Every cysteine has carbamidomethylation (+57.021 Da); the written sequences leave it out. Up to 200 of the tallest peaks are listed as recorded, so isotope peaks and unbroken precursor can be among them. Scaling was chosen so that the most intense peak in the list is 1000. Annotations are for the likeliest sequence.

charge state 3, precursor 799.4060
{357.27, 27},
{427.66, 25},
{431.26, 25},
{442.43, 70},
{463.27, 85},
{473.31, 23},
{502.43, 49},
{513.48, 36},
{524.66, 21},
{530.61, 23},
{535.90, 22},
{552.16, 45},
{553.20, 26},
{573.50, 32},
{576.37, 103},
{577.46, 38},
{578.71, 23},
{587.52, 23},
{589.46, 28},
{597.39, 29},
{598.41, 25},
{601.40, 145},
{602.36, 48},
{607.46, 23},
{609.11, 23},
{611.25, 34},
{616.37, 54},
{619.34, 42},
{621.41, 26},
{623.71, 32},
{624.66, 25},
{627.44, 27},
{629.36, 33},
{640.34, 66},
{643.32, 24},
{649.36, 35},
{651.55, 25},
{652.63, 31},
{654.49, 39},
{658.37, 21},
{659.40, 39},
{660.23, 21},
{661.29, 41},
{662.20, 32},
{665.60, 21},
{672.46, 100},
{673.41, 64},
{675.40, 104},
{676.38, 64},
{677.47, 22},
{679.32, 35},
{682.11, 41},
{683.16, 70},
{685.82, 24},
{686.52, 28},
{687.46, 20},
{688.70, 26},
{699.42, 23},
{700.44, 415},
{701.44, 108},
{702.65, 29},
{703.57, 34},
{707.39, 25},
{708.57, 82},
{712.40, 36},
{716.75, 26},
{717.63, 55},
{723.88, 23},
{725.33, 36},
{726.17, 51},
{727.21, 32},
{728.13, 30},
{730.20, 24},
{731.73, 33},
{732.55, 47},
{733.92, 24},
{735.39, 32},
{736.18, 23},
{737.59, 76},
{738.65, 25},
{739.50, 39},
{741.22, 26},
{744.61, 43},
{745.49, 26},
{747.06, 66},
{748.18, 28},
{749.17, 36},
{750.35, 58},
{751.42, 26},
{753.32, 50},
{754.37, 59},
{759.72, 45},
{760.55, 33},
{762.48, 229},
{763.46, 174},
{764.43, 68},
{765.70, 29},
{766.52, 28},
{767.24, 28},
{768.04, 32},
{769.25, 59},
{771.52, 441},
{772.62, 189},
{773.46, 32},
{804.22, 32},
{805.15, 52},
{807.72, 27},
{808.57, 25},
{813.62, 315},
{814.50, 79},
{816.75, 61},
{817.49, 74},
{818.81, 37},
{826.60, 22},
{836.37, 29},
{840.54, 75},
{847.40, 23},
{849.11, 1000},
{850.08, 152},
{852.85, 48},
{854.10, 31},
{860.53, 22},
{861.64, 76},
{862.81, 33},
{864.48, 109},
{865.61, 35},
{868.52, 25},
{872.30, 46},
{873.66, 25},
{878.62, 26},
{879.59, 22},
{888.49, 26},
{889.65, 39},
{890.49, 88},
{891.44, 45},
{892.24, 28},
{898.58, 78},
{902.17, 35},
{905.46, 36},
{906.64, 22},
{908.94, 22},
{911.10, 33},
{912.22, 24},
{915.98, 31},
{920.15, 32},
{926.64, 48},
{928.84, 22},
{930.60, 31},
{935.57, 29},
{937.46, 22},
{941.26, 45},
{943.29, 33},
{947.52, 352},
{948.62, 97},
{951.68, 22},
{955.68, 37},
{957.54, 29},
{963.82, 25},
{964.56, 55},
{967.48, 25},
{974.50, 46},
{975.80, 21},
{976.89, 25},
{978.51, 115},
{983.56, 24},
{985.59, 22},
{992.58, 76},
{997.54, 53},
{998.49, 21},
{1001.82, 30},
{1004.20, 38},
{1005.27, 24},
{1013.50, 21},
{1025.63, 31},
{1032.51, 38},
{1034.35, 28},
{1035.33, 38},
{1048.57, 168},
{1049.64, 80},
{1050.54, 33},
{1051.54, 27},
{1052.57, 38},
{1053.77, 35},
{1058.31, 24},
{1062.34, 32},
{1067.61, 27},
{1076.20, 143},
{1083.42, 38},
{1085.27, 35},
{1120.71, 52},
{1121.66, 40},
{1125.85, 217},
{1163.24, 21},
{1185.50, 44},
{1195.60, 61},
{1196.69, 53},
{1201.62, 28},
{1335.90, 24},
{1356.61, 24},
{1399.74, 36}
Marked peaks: 463.27 [y4]; 576.37 [y5 +L]; 675.40 [y6 +V]; 762.48 [y7 +S]; 890.49 [y8 +Q]; 947.52 [y9 +G]; 1048.57 [y10 +T]; 1195.60 [y11 +F]; 1399.74 [y13 +GM[Oxidation]]; 813.62 [y15++ +PE]; 849.11 [y16++ +A]; 357.27 [b3 +VKE]; 601.40 [b5 +LM]; 771.52 [b7 +VA]; 868.52 [b8 +P]; 997.54 [b9 +E]; 1201.62 [b11 +GM[Oxidation]]; 1125.85 [b21++]; 700.44 [b6 or y13++]; 1076.20 [b20++ or y20-H2O++]; 577.46 [y5 isotope]; 602.36 [b5 isotope]; 772.62 [b7 isotope]; 891.44 [y8 isotope]; 948.62 [y9 isotope]; 998.49 [b9 isotope]; 1049.64 [y10 isotope]; 1196.69 [y11 isotope]
Peptide matches:
- VKELMVAPEGM[Oxidation]FTGQSVLCGVK | 99%
Chemical formula: C104H174N26O32S3 | Calculated mass: 2395.1950 Da | Share of listed intensity explained: 41% | Bonds covered: 15 of 21 | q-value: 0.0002 | Precursor neutral mass: 2395.196 Da | Order taken from the database: V1-E3, L4-M5, G10-M11, C19-V21

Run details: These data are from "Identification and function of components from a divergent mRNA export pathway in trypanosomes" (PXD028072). This one is from Trypanosoma cruzi Dm28c. Conditions of this sample: strain: Dm28c; genotype: wild type. Proteins were digested with trypsin. Instrument for these spectra: LTQ Orbitrap XL ETD. Fragment tolerance: 0.5 m/z.